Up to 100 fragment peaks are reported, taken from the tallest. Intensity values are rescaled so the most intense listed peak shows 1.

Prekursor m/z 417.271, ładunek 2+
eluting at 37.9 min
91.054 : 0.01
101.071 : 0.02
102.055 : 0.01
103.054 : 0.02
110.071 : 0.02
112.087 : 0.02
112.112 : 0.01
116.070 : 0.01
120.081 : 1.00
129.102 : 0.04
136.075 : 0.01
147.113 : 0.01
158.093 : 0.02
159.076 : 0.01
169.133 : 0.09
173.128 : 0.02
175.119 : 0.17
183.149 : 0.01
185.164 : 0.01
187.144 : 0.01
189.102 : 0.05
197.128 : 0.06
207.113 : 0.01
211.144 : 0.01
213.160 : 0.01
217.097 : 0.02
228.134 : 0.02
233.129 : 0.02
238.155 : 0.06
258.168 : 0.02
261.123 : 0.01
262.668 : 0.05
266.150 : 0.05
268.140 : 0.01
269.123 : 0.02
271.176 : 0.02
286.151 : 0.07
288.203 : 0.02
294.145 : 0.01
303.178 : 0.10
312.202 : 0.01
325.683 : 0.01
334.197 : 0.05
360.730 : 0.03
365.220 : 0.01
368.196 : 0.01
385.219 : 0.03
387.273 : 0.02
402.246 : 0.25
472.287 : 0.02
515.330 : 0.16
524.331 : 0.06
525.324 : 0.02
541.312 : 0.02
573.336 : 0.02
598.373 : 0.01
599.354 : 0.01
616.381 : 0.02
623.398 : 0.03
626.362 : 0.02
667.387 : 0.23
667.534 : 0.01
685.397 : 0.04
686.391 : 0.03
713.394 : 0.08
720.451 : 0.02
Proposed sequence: LPVHVIR, probable
Modifications: none | Intensity explained: 15% | Bond coverage: 6 of 6 | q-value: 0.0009 | From protein: RNA polymerase sigma factor RpoS (rpoS, Q1LLI2) | Protein positions: 223-229 | Species: Cupriavidus metallidurans | Neutral mass: 832.527 Da | Order not fixed by the main ion series: none
Labelled peaks:
110.071 → imm H
112.087 → imm R-NH3
158.093 → y1-NH3
175.119 → y1
183.149 → a2
211.144 → b2
262.668 → y4(2+)
271.176 → y2-NH3
288.203 → y2
312.202 → y5(2+)
360.730 → y6(2+)
387.273 → y3
524.331 → y4
623.398 → y5
720.451 → y6

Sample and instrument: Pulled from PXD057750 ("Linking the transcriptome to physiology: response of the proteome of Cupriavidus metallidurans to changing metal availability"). Derived from Cupriavidus metallidurans CH34. For digestion, trypsin was used. Fragment spectra were generated by HCD and measured on Orbitrap Exploris 480.